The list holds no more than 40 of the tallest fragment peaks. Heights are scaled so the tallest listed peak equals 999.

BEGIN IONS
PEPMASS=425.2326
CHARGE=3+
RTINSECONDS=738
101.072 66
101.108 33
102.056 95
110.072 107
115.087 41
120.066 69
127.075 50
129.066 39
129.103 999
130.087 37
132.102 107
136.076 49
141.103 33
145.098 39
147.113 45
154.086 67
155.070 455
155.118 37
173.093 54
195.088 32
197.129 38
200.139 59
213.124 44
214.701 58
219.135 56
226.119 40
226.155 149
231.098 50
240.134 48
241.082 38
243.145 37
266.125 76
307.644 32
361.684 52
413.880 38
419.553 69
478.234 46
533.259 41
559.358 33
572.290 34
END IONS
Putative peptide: KEEEQAGKNKL
Confidence: tentative
Assigned peaks: {"immonium Q": 101.07, "a1": 101.11, "immonium E": 102.06, "y1": 132.10, "b2-H2O": 240.13, "p-NH3+++": 419.55, "y5": 559.36}

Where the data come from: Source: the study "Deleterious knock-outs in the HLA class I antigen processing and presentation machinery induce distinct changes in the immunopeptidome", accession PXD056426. Biological source: Homo sapiens. The study examines how knocking out single genes of the HLA class I antigen processing and presentation machinery (B2M, TAP1, TAP2, TAPBP, IRF2, PDIA3, ERAP1, GANAB, SPPL3, CANX, CALR) in isogenic HAP1 cells changes the presented immunopeptidome compared with wild type cells. Three biological replicates per clone were immunoprecipitated for HLA-I peptides and measured by DDA and DIA, alongside shotgun proteomics. HLA-I complexes immunoprecipitated with cross-linked W6/32 antibody from 10^8 cells, C18 desalting, iRT spike-in; Easy-nLC 1200 with 450 mm C18 column, 120 min gradient, Q Exactive HF-X, DDA Top20 and DIA. Recorded for this sample: strain: HAP1; material: cultured cells; extract: HLA class I immunopeptides (W6/32 immunoprecipitation). The workflow contained no protease digestion step. Fragmentation | HCD.